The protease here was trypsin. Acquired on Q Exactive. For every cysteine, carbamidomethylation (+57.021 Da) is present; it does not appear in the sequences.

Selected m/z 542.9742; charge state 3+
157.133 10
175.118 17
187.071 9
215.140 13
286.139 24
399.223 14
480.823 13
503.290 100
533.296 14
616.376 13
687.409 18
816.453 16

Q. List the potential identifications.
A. ADVLIADIEAIAASVR, 0.99

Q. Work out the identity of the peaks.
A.
503.290: y5
286.139: b3
687.409: y7
175.118: y1
816.453: y8
399.223: b4
616.376: y6
187.071: b2

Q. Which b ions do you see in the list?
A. b2, b3 and b4.

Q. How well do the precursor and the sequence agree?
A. The calculated m/z comes out at 542.9736, for an error of +1.2 ppm.

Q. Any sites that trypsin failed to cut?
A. None present.

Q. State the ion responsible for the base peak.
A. m/z 503.290 is due to y5, that is, the last 5 residues (AASVR), charge 1+.